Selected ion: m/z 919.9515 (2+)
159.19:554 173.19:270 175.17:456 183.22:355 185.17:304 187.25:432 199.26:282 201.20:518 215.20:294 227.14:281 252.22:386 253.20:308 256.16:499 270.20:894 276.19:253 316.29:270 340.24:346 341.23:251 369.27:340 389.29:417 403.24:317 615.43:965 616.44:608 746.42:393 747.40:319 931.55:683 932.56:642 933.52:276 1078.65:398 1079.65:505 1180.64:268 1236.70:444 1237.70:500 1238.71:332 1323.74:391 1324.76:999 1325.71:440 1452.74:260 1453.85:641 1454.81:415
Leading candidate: ISSVESGTFGQMPELTR
Confidence: very high, 99%
Mods: none
Formula: C78H127N21O28S
Theoretical neutral mass: 1837.8880 Da
Intensity explained: 40%
Backbone bonds with an ion: 11 of 16
From protein: Insulin-like growth factor-binding protein complex acid labile subunit (LOC100577163, A0A7M7M5Q4)
Order not shown by the fragments: I1-S2, S3-V4, G7-T8, G10-Q11, P13-E14
Annotated peaks:
159.19 554 ?
173.19 270 a2
175.17 456 y1
183.22 355 b2-18
185.17 304 ?
187.25 432 ?
199.26 282 ?
201.20 518 b2
215.20 294 ?
227.14 281 ?
252.22 386 ?
253.20 308 ?
256.16 499 ?
270.20 894 b3-18
276.19 253 y2
316.29 270 ?
340.24 346 ?
341.23 251 ?
369.27 340 b4-18
389.29 417 y3
403.24 317 ?
615.43 965 y5
616.44 608 ?
746.42 393 y6
747.40 319 ?
931.55 683 y8
932.56 642 ?
933.52 276 ?
1078.65 398 y9
1079.65 505 ?
1180.64 268 ?
1236.70 444 y11
1237.70 500 ?
1238.71 332 ?
1323.74 391 y12
1324.76 999 ?
1325.71 440 ?
1452.74 260 y13
1453.85 641 ?
1454.81 415 ?

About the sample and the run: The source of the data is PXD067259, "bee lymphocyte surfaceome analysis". In terms of species, the sample is from Apis mellifera. Protein digestion was performed with trypsin. Acquisition: HCD on Orbitrap Exploris 240. The fragment scans are low resolution (about ±0.5 m/z).